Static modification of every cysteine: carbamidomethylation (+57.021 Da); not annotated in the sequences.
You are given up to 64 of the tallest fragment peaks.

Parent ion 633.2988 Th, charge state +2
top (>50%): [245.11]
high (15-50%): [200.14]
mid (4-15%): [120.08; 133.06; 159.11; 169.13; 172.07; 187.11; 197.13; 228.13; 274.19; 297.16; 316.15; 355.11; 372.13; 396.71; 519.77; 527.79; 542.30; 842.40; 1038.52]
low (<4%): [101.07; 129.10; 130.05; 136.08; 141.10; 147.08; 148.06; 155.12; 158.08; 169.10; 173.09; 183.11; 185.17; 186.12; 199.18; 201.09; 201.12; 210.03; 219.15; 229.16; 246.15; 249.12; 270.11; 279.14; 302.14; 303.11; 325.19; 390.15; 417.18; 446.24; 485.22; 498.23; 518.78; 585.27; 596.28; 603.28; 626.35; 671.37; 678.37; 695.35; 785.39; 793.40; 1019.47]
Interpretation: SVDFTAESLAPE, 0.50; alternatively another sequence or form, 0.50
Precursor neutral mass: 1264.583 Da
Identified fragments:
245.11	y2
159.11	a2
120.08	immonium F
187.11	b2
316.15	y3
302.14	b3
148.06	y1
169.10	b2-H2O
130.05	y1-H2O
603.28	b6-H2O

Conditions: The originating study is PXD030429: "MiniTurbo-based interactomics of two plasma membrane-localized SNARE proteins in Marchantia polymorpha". The sample analysed here came from Marchantia polymorpha. The study sets up miniTurbo-based proximity biotin labelling in the liverwort Marchantia polymorpha, using the plasma membrane SNARE proteins MpSYP12A and MpSYP13B as baits. Streptavidin pulldowns are compared with a Myc co-immunoprecipitation approach to identify candidate interactors of each SNARE. Protein digestion was performed with trypsin. MS/MS on Q Exactive, fragmentation by HCD.